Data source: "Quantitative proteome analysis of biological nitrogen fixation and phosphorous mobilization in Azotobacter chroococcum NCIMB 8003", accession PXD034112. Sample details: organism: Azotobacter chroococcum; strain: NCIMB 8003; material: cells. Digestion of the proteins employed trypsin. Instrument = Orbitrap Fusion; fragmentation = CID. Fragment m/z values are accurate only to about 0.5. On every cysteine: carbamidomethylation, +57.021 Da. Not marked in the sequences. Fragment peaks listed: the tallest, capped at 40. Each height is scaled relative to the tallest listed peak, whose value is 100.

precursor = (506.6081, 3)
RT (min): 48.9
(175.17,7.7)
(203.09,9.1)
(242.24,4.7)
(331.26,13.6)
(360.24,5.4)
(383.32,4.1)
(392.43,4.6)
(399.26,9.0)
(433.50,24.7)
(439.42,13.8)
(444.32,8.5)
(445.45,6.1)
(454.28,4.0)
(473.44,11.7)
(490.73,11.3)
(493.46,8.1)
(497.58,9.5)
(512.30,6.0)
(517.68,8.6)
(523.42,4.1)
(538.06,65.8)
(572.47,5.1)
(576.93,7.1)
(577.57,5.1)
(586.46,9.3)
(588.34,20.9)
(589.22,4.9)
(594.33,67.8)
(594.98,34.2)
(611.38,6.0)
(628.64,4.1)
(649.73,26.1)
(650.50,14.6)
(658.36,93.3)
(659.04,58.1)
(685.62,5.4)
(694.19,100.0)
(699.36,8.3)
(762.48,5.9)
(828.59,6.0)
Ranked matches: {"MAQLAGYTAVISHR": 0.99}
Modifications: none
Theoretical neutral mass: 1516.7820 Da
Share of listed intensity explained: 58%
Backbone bonds with an ion: 9 of 13
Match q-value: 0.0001
Residues whose order the peaks leave open: A5-G6, T8-A9, S12-R14
Peak annotations: 203.09: b2, 331.26: b3, 383.32: y7-H2O^2, 392.43: y7^2, 399.26: y3, 439.42: y12^3, 444.32: b4, 454.28: b9^2, 493.46: y9-H2O^2, 512.30: y4, 538.06: y10^2, 572.47: b6, 594.33: y11^2, 611.38: y5, 658.36: y12^2, 694.19: y13^2